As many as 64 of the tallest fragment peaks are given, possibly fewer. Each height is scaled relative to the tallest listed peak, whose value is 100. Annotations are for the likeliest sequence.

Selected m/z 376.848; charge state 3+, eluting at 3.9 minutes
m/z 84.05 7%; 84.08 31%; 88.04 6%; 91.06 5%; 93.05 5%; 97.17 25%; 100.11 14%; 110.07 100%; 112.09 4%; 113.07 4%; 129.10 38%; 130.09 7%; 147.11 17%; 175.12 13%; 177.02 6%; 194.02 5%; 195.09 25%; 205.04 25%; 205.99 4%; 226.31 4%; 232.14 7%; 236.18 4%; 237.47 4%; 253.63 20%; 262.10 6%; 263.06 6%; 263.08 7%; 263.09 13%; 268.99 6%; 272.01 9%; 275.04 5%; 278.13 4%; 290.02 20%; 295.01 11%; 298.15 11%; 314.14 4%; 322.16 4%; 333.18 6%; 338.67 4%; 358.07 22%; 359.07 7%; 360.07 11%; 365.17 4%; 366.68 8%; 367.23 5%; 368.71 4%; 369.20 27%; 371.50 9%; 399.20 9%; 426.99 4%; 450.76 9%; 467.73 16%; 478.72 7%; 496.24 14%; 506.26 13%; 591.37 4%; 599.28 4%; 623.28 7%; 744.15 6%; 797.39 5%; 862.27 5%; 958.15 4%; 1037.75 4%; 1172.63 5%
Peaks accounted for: y1 175.12; y2 232.14; y3 369.20; y4 506.26; y4++ 253.63; y5++ 322.16; y7 797.39; y7++ 399.20; y8++ 467.73; y9++ 496.24; b2 195.09; b6 623.28; b3-H2O 314.14; immonium H 110.07; immonium R-NH3 112.09
Likeliest peptide: HGHGPHHHGR - firm
Modified residues: none
Molecular formula: C47H65N23O11
Matched intensity: 38%
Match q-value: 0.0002
Precursor neutral mass: 1127.522 Da
Order not shown by the fragments: G4-P5

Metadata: Sample: Drosophila melanogaster. Sample conditions: strain: S2R+; material: cells; genotype: control knockdown (lacZ dsRNA). The peptides come from proteins digested with trypsin. Setup: Q Exactive Plus, HCD.